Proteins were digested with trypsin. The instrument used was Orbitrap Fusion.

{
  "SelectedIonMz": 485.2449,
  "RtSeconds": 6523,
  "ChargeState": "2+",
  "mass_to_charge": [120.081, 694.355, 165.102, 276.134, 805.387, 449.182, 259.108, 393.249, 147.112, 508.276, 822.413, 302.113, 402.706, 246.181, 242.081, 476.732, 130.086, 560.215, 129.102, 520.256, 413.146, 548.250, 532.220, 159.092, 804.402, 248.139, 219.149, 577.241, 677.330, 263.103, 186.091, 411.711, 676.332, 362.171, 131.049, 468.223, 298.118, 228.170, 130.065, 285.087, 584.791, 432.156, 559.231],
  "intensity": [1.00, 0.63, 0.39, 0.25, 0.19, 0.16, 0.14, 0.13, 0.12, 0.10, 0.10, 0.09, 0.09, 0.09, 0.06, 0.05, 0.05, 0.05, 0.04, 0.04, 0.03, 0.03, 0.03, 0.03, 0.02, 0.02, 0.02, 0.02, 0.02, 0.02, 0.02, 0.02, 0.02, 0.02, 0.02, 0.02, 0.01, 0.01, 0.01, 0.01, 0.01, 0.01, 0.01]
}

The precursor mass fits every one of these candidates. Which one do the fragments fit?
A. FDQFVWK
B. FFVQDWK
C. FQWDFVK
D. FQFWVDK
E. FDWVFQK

C fits best. Matched ions (b and y): 4 for A, 3 for B, 9 for C, 5 for D and 6 for E.

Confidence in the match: 99%
Explained peaks: 120.081 Imm-F, 694.355 y5, 276.134 b2, 805.387 y6-NH3, 449.182 int(WDF), 259.108 b2-NH3, 393.249 y3, 147.112 y1, 508.276 y4, 822.413 y6, 302.113 int(WD), 402.706 y6-H2O++, 246.181 y2, 476.732 precursor-NH3++, 130.086 y1-NH3, 560.215 b4-NH3, 129.102 y1-H2O, 548.250 int(WDFV), 159.092 Imm-W, 804.402 y6-H2O, 248.139 a2, 577.241 b4, 677.330 y5-NH3, 263.103 int(DF), 411.711 y6++, 362.171 int(DFV), 228.170 y2-H2O, 559.231 b4-H2O